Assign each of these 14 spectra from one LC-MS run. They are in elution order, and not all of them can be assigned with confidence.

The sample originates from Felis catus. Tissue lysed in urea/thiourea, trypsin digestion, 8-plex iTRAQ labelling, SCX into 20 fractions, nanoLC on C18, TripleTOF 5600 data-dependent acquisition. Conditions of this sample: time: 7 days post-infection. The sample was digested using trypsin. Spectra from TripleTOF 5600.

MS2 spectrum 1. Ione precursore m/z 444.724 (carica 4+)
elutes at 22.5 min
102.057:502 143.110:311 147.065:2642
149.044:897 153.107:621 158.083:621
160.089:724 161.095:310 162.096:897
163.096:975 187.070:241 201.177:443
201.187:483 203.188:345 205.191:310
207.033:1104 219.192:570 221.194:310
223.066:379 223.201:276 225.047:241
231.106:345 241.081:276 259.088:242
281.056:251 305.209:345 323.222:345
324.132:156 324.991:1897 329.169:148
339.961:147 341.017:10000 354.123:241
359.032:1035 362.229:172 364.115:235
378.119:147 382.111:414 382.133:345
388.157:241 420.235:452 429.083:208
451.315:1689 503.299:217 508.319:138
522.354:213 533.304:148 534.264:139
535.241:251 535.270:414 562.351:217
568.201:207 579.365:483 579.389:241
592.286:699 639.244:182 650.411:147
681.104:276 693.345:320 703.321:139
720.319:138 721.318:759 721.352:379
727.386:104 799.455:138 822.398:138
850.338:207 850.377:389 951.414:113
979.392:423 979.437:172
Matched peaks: 451.315 (y1 +K[iTRAQ8plex]); 522.354 (y2 +A); 579.365 (y3 +G); 650.411 (y4 +A); 420.235 (b1 +[iTRAQ8plex]-D); 535.270 (b2 +D); 592.286 (b3 +G); 721.318 (b4 +E); 850.377 (b5 +E); 979.392 (b6 +E); 562.351 (y3-NH3); 703.321 (b4-H2O); 951.414 (a6); 305.209 (intact tag)
ID: [iTRAQ8plex]-DDGEEEFAGAK[iTRAQ8plex]
Probability: 90%
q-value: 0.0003 | From protein: DBC1/CARP1 catalytically inactive NUDIX hydrolase domain-containing protein (CCAR2, A0ABI8A8M2) | Protein's organism: Felis catus

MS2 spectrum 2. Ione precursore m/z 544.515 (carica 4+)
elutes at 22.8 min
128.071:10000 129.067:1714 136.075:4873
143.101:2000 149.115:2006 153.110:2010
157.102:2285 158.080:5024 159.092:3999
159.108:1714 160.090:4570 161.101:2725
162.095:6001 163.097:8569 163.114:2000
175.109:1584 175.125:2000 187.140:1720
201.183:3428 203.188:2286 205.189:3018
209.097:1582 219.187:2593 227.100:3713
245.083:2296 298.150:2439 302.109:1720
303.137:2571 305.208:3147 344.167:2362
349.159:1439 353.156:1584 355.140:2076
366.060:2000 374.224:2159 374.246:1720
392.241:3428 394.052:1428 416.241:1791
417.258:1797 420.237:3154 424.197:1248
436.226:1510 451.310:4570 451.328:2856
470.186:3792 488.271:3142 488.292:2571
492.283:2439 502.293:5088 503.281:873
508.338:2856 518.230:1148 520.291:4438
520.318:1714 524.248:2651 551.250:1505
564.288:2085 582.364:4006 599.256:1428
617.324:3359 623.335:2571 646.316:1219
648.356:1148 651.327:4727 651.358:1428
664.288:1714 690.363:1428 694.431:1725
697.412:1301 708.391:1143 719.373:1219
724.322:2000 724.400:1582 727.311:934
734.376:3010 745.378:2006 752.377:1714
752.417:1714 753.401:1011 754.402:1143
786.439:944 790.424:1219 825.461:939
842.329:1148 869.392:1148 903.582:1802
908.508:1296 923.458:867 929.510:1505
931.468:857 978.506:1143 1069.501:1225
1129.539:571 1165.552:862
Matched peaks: 451.310 (y1 +K[iTRAQ8plex]); 582.364 (y2 +M); 754.402 (y4 +GD); 1069.501 (y7 +DEA); 392.241 (b1 +[iTRAQ8plex]-S); 520.291 (b2 +Q); 651.327 (b3 +M); 752.377 (b4 +T); 978.506 (b6 +PE); 502.293 (b2-H2O); 503.281 (b2-NH3); 734.376 (b4-H2O); 623.335 (a3); 305.208 (intact tag)
ID: [iTRAQ8plex]-SQMTPEAGDEAGDMK[iTRAQ8plex]
Probability: 90%
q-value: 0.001 | From protein: Retinoic acid induced 14 (RAI14, A0ABI7Y6W0) | Protein's organism: Felis catus

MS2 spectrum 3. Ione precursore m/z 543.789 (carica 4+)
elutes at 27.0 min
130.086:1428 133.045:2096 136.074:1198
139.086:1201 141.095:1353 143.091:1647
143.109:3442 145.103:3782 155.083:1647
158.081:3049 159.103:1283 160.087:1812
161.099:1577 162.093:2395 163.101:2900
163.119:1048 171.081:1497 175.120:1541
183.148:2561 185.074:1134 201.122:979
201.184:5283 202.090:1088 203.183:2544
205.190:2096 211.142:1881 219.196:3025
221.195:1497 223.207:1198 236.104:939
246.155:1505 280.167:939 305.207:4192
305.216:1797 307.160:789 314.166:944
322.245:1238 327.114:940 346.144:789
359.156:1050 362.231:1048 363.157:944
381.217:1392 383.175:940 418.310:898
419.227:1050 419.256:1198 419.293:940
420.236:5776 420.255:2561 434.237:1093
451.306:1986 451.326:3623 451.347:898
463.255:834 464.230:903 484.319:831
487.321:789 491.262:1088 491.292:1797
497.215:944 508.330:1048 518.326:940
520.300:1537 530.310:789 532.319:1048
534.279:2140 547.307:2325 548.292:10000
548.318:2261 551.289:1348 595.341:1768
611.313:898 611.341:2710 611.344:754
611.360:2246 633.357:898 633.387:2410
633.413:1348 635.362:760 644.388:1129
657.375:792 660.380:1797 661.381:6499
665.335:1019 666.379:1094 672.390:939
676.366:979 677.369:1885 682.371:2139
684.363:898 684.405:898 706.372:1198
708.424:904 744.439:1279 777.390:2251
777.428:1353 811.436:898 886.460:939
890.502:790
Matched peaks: 451.326 (y1 +K[iTRAQ8plex]); 611.344 (y2 +C[Carbamidomethyl]); 811.436 (y4 +EA); 420.236 (b1 +[iTRAQ8plex]-D); 548.292 (b3 +AG); 661.381 (b4 +L); 520.300 (a3); 633.387 (a4)
ID: [iTRAQ8plex]-DAGLPLSTTSNEAC[Carbamidomethyl]K[iTRAQ8plex]
Probability: 90%
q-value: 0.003 | From protein: Tetratricopeptide repeat protein 38 (TTC38, A0ABI8A2M0) | Protein's organism: Felis catus

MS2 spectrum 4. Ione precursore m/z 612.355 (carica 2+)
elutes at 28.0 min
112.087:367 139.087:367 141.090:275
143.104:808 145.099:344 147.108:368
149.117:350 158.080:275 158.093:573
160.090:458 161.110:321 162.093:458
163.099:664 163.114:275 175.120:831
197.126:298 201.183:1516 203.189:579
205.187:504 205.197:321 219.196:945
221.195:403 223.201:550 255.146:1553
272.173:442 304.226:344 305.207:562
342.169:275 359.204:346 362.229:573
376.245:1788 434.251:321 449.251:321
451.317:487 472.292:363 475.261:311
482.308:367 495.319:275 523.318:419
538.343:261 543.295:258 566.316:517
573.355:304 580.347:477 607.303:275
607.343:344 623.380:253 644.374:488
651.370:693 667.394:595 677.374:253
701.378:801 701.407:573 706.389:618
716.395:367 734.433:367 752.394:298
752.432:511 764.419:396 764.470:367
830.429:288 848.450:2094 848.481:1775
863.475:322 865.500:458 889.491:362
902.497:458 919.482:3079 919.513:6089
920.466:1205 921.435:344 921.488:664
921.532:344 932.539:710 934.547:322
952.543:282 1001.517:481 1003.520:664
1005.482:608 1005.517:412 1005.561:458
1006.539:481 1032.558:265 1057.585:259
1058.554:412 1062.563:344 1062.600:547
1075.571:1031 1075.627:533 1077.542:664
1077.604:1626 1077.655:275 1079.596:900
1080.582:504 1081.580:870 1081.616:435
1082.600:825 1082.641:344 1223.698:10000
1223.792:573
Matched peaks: 175.120 (y1 +R); 272.173 (y2 +P); 359.204 (y3 +S); 472.292 (y4 +L); 644.374 (y6 +AT); 701.407 (y7 +G); 848.450 (y8 +F); 376.245 (b1 +[iTRAQ8plex]-A); 523.318 (b2 +F); 580.347 (b3 +G); 651.370 (b4 +A); 752.432 (b5 +T); 865.500 (b6 +L); 952.543 (b7 +S); 158.093 (y1-NH3); 255.146 (y2-NH3); 934.547 (b7-H2O); 495.319 (a2); 623.380 (a4); 112.087 (imm(R-NH3))
ID: [iTRAQ8plex]-AFGATLSPR
Probability: 99%
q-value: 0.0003 | From protein: LRRCT domain-containing protein (GP5, A0ABI8ABK3) | Protein's organism: Felis catus

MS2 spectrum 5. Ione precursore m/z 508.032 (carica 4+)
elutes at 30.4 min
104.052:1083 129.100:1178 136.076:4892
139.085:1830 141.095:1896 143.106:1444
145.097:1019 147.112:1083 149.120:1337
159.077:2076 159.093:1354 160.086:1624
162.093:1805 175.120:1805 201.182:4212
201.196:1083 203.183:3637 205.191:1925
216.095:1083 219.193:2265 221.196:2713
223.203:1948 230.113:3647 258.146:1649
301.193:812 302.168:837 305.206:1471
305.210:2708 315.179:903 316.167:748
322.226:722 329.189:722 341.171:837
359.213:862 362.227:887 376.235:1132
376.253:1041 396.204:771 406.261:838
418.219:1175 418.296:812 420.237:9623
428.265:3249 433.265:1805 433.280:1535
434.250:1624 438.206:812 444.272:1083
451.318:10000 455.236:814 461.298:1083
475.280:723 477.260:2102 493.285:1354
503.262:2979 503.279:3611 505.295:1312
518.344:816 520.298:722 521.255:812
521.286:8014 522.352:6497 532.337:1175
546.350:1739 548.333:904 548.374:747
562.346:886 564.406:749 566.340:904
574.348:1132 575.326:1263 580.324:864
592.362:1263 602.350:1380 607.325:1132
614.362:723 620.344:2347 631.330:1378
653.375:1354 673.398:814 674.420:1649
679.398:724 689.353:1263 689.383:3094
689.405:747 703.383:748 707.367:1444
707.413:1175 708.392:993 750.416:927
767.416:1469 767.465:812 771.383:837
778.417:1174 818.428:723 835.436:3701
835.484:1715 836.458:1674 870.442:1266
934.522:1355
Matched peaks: 451.318 (y1 +K[iTRAQ8plex]); 522.352 (y2 +A); 420.237 (b1 +[iTRAQ8plex]-D); 521.286 (b2 +T); 620.344 (b3 +V); 778.417 (b5 +SA); 835.436 (b6 +G); 934.522 (b7 +V); 750.416 (y4-NH3); 503.279 (b2-H2O); 602.350 (b3-H2O); 689.383 (b4-H2O); 493.285 (a2); 592.362 (a3); 216.095 (SAG internal); 230.113 (TGA internal); 258.146 (VSA internal); 104.052 (imm(M)); 305.210 (intact tag)
ID: [iTRAQ8plex]-DTVSAGVTGAVNMAK[iTRAQ8plex]
Probability: 99%
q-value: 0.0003 | From protein: Perilipin 4 (PLIN4, A0ABI8ARC9) | Protein's organism: Felis catus

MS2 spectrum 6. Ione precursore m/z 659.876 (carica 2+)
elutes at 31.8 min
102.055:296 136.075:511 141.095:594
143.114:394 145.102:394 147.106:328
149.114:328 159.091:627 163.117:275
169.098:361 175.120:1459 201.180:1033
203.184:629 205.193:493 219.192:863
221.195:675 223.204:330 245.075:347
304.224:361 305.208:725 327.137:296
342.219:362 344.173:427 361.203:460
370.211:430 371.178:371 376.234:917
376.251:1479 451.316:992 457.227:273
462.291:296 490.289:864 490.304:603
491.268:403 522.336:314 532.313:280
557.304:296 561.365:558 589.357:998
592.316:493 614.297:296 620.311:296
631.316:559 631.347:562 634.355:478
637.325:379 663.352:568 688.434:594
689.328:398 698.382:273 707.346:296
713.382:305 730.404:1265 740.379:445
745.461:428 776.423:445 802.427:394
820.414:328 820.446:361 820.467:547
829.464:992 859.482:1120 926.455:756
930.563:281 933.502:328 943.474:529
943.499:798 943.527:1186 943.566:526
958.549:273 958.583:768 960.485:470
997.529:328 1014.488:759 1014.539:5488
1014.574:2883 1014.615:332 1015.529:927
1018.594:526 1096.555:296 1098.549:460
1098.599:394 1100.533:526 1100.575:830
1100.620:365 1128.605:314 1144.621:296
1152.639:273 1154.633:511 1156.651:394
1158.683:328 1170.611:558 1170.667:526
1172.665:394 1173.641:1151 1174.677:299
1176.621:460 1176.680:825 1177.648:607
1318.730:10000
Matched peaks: 175.120 (y1 +R); 361.203 (y2 +W); 730.404 (y6); 829.464 (y7 +V); 943.499 (y8 +N); 376.251 (b1 +[iTRAQ8plex]-A); 490.289 (b2 +N); 589.357 (b3 +V); 688.434 (b4 +V); 745.461 (b5 +G); 859.482 (b6 +N); 958.549 (b7 +V); 1144.621 (b8 +W); 344.173 (y2-NH3); 614.297 (y5-NH3); 713.382 (y6-NH3); 462.291 (a2); 561.365 (a3); 930.563 (a7); 159.091 (imm(W))
ID: [iTRAQ8plex]-ANVVGNVWR
Probability: 99%
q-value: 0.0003 | From protein: Mannosyl-oligosaccharide glucosidase (MOGS, A0ABI7Y258) | Protein's organism: Felis catus

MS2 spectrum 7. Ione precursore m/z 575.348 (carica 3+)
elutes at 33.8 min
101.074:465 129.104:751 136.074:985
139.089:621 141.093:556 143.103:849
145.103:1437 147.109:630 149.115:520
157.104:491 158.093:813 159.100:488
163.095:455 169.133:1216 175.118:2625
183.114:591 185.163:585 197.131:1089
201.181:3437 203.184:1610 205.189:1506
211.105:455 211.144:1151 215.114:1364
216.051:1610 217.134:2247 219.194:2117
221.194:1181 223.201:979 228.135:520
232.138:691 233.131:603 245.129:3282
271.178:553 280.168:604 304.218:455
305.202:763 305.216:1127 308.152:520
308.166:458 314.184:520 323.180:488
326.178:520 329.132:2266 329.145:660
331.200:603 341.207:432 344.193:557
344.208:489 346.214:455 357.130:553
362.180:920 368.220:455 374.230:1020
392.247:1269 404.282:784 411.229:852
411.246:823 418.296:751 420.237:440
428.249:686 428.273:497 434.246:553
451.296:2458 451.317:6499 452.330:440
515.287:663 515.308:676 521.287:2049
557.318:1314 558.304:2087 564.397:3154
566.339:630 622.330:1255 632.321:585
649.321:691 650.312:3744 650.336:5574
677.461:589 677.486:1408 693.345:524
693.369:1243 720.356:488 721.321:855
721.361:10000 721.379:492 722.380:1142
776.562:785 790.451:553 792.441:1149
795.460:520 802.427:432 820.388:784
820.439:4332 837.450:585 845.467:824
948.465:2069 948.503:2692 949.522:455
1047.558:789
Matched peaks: 451.317 (y1 +K[iTRAQ8plex]); 564.397 (y2 +I); 677.486 (y3 +L); 776.562 (y4 +V); 392.247 (b1 +[iTRAQ8plex]-S); 521.287 (b2 +E); 650.336 (b3 +E); 721.361 (b4 +A); 820.439 (b5 +V); 948.503 (b6 +Q); 1047.558 (b7 +V); 632.321 (b3-H2O); 802.427 (b5-H2O); 622.330 (a3); 693.369 (a4); 792.441 (a5)
ID: [iTRAQ8plex]-SEEAVQVLIK[iTRAQ8plex]
Probability: 65%
Other candidates: [iTRAQ8plex]-SEEAVQVLLK[iTRAQ8plex] [30%]
The I/L forms fit the peaks equally well.

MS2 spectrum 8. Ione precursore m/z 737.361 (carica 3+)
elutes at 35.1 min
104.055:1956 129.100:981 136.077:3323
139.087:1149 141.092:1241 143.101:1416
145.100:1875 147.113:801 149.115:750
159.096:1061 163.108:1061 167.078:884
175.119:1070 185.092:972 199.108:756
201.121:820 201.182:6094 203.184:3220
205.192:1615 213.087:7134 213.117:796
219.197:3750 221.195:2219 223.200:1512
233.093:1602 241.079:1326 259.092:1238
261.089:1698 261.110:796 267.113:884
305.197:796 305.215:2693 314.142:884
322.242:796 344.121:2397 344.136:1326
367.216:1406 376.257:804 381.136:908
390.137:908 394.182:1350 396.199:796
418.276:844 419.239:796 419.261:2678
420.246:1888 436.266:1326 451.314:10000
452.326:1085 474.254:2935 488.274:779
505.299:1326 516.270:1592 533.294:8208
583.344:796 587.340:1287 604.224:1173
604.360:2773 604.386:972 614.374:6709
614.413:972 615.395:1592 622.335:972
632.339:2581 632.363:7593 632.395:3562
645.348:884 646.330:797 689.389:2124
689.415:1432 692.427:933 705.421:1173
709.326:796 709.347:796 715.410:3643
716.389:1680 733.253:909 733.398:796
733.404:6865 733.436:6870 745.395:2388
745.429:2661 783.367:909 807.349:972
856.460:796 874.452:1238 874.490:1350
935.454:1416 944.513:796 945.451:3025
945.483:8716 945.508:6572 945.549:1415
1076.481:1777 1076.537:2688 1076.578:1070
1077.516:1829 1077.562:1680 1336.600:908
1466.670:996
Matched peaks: 451.314 (y1 +K[iTRAQ8plex]); 614.374 (y2 +Y); 745.429 (y3 +M); 874.452 (y4 +E); 419.261 (b1 +[iTRAQ8plex]-N); 533.294 (b2 +N); 632.363 (b3 +V); 733.404 (b4 +T); 945.483 (b6 +PD); 1076.537 (b7 +M); 1336.600 (b9 +ME); 856.460 (y4-H2O); 516.270 (b2-NH3); 715.410 (b4-H2O); 716.389 (b4-NH3); 505.299 (a2); 604.360 (a3); 344.121 (PDM internal); 104.055 (imm(M)); 136.077 (imm(Y))
ID: [iTRAQ8plex]-NNVTPDMMEEMYK[iTRAQ8plex]
Probability: 99%
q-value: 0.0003 | From protein: Large ribosomal subunit protein uL18 (RPL5, A0ABI7XNL3) | Protein's organism: Felis catus

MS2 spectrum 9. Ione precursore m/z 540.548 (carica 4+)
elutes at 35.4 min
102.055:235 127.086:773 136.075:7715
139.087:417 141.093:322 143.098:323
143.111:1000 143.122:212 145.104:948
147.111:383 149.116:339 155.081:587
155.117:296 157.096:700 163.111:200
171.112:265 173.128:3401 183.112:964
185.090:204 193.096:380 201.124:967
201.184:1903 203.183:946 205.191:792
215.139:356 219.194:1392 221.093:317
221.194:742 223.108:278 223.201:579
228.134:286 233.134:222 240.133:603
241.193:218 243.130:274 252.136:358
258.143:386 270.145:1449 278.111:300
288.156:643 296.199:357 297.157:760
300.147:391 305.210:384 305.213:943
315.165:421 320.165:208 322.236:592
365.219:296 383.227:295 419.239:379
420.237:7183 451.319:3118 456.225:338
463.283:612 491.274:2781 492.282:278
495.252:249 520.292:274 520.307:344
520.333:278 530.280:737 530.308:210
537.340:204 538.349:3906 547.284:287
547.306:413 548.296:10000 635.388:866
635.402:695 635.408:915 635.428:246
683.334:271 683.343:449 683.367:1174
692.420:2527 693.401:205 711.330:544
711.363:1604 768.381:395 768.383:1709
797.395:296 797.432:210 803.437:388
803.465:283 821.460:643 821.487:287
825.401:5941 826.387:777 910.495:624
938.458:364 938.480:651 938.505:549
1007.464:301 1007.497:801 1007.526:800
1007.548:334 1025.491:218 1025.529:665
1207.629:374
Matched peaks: 451.319 (y1 +K[iTRAQ8plex]); 538.349 (y2 +S); 635.402 (y3 +P); 692.420 (y4 +G); 821.460 (y5 +E); 420.237 (b1 +[iTRAQ8plex]-D); 491.274 (b2 +A); 548.296 (b3 +G); 711.363 (b4 +Y); 768.383 (b5 +G); 825.401 (b6 +G); 938.480 (b7 +L); 520.333 (y2-H2O); 797.432 (y13-H2O^2); 530.280 (b3-H2O); 1007.497 (b8-H2O); 1207.629 (b10-H2O); 463.283 (a2); 520.307 (a3); 683.367 (a4); 910.495 (a7); 127.086 (GP-CO internal); 155.081 (GP internal); 157.096 (PS-CO internal); 171.112 (GL internal); 173.128 (LS-CO internal); 183.112 (LS-H2O internal); 185.090 (PS internal); 193.096 (GY-CO internal); 201.124 (LS internal); 221.093 (GY internal); 228.134 (GGL internal); 240.133 (GLS-H2O internal); 258.143 (GLS internal); 270.145 (SLS-H2O internal); 278.111 (GYG internal); 288.156 (SLS internal); 315.165 (GGLS internal); 102.055 (imm(E)); 136.075 (imm(Y)); 305.210 (intact tag); 492.282 (b2 iso1)
ID: [iTRAQ8plex]-DAGYGGLSLSIEGPSK[iTRAQ8plex]
Probability: 99%
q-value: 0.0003 | From protein: Calponin-homology (CH) domain-containing protein (FLNA, A0ABI7VSR4) | Protein's organism: Felis catus

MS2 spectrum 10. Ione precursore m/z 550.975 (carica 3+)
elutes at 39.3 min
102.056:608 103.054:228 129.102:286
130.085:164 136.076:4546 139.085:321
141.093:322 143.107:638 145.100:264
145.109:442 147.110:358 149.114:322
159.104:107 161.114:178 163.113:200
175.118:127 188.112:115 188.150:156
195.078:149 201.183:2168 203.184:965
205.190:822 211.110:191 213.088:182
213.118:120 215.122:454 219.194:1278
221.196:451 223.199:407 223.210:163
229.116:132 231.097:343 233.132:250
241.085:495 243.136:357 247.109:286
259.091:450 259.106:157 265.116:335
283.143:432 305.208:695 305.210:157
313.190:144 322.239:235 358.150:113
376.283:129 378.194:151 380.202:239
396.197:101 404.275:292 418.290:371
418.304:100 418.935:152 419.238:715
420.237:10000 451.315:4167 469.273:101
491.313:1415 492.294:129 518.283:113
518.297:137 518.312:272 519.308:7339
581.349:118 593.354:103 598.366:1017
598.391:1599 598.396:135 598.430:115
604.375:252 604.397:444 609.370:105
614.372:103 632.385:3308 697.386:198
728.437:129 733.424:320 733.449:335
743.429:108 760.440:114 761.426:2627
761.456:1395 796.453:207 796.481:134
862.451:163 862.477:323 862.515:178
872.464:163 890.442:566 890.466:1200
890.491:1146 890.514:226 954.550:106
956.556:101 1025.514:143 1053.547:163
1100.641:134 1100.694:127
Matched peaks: 451.315 (y1 +K[iTRAQ8plex]); 598.391 (y2 +F); 761.456 (y3 +Y); 890.491 (y4 +E); 420.237 (b1 +[iTRAQ8plex]-D); 519.308 (b2 +V); 632.385 (b3 +I); 761.426 (b4 +E); 890.466 (b5 +E); 1053.547 (b6 +Y); 581.349 (y2-NH3); 614.372 (b3-H2O); 743.429 (b4-H2O); 872.464 (b5-H2O); 491.313 (a2); 604.397 (a3); 862.477 (a5); 231.097 (EE-CO internal); 259.091 (EE internal); 102.056 (imm(E)); 136.076 (imm(Y)); 305.210 (intact tag)
ID: [iTRAQ8plex]-DVIEEYFK[iTRAQ8plex]
Probability: 99%
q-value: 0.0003

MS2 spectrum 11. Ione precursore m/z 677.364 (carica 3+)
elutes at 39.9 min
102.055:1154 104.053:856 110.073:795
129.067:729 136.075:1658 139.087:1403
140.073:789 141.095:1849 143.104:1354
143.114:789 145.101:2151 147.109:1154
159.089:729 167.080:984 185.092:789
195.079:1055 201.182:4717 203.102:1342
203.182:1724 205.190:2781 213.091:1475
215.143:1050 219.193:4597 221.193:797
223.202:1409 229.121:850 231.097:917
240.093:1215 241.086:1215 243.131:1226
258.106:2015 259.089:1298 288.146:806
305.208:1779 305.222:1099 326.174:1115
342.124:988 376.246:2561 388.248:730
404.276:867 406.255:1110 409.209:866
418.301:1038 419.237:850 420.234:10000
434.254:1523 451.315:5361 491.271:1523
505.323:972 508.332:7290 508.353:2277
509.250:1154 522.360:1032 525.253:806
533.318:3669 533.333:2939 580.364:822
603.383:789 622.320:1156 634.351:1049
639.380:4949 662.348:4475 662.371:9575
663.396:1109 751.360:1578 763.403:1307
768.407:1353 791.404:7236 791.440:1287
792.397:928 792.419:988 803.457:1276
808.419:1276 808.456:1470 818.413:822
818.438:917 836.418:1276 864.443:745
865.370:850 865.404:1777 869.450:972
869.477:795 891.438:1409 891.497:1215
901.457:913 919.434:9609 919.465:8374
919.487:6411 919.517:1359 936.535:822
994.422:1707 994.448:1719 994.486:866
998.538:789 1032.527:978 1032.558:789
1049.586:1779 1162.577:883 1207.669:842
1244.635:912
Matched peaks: 451.315 (y1 +K[iTRAQ8plex]); 508.332 (y2 +G); 639.380 (y3 +M); 869.477 (y5 +TE); 420.234 (b1 +[iTRAQ8plex]-D); 533.318 (b2 +L); 662.371 (b3 +E); 791.404 (b4 +E); 919.465 (b5 +Q); 1032.558 (b6 +I); 901.457 (b5-H2O); 1244.635 (b8-H2O); 505.323 (a2); 102.055 (imm(E)); 104.053 (imm(M)); 305.208 (intact tag)
ID: [iTRAQ8plex]-DLEEQIETEMGK[iTRAQ8plex]
Probability: 90%
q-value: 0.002 | From protein: Coiled-coil domain-containing protein 22 (CCDC22, A0ABI7W8B4) | Protein's organism: Felis catus

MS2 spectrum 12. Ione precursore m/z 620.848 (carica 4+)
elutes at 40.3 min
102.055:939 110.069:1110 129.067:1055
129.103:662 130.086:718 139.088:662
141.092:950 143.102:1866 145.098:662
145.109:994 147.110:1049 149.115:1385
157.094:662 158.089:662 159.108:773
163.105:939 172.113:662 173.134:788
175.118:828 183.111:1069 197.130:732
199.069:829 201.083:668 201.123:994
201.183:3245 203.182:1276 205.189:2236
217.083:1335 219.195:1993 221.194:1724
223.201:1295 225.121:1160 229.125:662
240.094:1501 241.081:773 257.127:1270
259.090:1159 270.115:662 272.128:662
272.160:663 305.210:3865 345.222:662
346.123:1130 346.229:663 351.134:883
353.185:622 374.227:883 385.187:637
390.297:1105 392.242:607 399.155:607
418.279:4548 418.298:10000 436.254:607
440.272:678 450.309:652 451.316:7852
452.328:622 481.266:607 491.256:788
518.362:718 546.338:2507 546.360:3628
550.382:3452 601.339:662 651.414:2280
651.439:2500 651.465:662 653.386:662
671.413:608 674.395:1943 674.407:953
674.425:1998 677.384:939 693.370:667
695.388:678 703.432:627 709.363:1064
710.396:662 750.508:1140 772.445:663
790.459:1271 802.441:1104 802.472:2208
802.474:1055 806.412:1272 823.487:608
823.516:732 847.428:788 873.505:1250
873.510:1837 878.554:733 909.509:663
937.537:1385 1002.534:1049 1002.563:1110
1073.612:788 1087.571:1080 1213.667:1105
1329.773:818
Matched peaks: 451.316 (y1 +K[iTRAQ8plex]); 550.382 (y2 +V); 651.439 (y3 +T); 750.508 (y4 +V); 878.554 (y6 +GA); 418.298 (b1 +[iTRAQ8plex]-I); 546.360 (b2 +Q); 674.407 (b3 +Q); 802.472 (b4 +Q); 873.510 (b5 +A); 1002.563 (b6 +E); 695.388 (y11-H2O^2); 1213.667 (b9-H2O); 390.297 (a1); 518.362 (a2); 272.160 (AVT internal); 346.123 (SEE internal); 102.055 (imm(E)); 305.210 (intact tag)
ID: [iTRAQ8plex]-IQQQAEAASEELGAVTVK[iTRAQ8plex]
Probability: 99%
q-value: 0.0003 | From protein: Unc-13 homolog D (UNC13D, A0ABI8AF87) | Protein's organism: Felis catus

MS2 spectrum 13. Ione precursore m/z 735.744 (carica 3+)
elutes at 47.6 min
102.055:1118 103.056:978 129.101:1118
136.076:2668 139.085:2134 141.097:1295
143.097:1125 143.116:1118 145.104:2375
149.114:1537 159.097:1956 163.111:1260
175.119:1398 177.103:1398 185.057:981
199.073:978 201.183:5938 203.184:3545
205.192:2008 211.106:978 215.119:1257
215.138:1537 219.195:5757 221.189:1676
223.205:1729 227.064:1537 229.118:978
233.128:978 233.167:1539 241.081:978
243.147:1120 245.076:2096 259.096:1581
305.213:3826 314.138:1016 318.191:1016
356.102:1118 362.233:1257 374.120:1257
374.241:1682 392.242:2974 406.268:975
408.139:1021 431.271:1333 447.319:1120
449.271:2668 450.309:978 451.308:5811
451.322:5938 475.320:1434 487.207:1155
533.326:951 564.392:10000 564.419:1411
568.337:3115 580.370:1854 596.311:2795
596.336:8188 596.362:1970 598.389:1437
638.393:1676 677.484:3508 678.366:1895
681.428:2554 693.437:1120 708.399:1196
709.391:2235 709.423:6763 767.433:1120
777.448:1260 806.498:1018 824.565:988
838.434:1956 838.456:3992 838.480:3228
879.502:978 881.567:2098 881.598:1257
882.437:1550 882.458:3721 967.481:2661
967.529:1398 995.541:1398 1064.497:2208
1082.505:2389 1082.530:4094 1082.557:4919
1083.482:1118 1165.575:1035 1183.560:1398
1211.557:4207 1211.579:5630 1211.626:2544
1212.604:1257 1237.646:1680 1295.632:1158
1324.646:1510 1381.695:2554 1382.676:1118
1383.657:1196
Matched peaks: 451.322 (y1 +K[iTRAQ8plex]); 564.392 (y2 +L); 677.484 (y3 +I); 824.565 (y4 +F); 881.567 (y5 +G); 392.242 (b1 +[iTRAQ8plex]-S); 449.271 (b2 +G); 596.336 (b3 +F); 709.423 (b4 +I); 838.456 (b5 +E); 1082.530 (b7 +ED); 1211.579 (b8 +E); 1324.646 (b9 +L); 1381.695 (b10 +G); 568.337 (a3); 681.428 (a4); 374.120 (EED internal); 487.207 (IEED internal); 102.055 (imm(E)); 305.213 (intact tag)
ID: [iTRAQ8plex]-SGFIEEDELGFILK[iTRAQ8plex]
Probability: 99%
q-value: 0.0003 | From protein: Parvalbumin alpha (PVALB, P80079) | Protein's organism: Felis catus

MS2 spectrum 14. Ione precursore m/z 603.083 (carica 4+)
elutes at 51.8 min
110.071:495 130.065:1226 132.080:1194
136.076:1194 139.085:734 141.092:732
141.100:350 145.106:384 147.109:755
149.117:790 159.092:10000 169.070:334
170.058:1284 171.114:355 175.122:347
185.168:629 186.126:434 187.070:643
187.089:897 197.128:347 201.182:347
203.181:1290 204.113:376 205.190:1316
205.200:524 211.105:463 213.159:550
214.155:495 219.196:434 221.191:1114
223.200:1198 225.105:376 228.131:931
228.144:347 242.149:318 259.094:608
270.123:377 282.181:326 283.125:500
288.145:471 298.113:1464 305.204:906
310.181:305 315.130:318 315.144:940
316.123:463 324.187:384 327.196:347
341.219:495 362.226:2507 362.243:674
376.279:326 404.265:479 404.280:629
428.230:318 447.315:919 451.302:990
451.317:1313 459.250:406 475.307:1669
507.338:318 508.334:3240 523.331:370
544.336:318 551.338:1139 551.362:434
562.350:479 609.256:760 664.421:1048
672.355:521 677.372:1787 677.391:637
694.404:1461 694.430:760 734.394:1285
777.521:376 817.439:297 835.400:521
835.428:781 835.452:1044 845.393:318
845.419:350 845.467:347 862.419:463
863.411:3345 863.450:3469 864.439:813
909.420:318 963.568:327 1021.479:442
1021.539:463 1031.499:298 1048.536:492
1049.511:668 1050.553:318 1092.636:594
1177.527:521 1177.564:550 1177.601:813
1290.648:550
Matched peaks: 451.317 (y1 +K[iTRAQ8plex]); 508.334 (y2 +G); 694.430 (y3 +W); 362.226 (b1 +[iTRAQ8plex]-G); 475.307 (b2 +L); 562.350 (b3 +S); 677.372 (b4 +D); 734.394 (b5 +G); 863.450 (b6 +E); 1049.511 (b7 +W); 1177.564 (b8 +Q); 1290.648 (b9 +L); 677.391 (y3-NH3); 544.336 (b3-H2O); 845.419 (b6-H2O); 1031.499 (b7-H2O); 447.315 (a2); 341.219 (QLV internal); 159.092 (imm(W))
ID: [iTRAQ8plex]-GLSDGEWQLVLNVWGK[iTRAQ8plex]
Probability: 99%
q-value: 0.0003 | From protein: Myoglobin (GLNG, M3WCL7) | Protein's organism: Felis catus